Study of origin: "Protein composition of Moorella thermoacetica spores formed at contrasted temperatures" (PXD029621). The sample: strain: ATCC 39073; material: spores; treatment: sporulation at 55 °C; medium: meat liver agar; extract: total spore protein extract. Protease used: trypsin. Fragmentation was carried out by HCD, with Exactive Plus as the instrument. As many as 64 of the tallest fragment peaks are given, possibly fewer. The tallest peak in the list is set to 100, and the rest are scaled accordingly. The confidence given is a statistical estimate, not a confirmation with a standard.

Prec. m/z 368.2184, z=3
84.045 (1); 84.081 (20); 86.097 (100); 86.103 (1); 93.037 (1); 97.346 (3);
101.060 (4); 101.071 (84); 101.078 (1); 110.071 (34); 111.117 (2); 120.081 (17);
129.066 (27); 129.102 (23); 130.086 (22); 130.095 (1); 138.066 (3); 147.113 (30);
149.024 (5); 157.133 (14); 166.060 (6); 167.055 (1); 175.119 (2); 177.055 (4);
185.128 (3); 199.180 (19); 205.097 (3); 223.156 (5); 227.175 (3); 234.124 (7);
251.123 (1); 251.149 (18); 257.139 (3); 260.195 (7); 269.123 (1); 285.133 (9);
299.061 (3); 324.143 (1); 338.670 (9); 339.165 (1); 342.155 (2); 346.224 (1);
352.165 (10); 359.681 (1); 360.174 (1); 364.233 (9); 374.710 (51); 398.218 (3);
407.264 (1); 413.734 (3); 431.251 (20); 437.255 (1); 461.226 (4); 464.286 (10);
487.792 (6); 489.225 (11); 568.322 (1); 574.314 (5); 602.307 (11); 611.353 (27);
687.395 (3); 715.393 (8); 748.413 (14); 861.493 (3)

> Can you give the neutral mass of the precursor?
The value is 1101.633 Da, the product of (m/z − 1.00728) and 3.

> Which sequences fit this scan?
GALLHFGFIK
Reliability: 99%

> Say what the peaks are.
imm K-NH3 = 84.081, imm L/I = 86.097, a2 = 101.071, imm H = 110.071, imm F = 120.081, b2 = 129.066, y1-H2O = 129.102, y1-NH3 = 130.086, y1 = 147.113, AL-CO internal = 157.133, AL internal = 185.128, LL-CO internal = 199.180, FG internal = 205.097, LH-CO internal = 223.156, LL internal = 227.175, LH internal = 251.149, HF-CO internal = 257.139, y2 = 260.195, HF internal = 285.133, HFG internal = 342.155, FGF internal = 352.165, LLH internal = 364.233, y6^2+ = 374.710, LHF internal = 398.218, y3 = 407.264, y7^2+ = 431.251, y4 = 464.286, y8^2+ = 487.792, HFGF internal = 489.225, y5 = 611.353, y6 = 748.413, y7 = 861.493

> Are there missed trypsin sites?
The peptide contains none.

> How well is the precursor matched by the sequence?
That is an error of -0.1 ppm, since the calculated m/z is 368.2184.

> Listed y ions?
y1, y2, y3, y4, y5, y6, y7 and y8.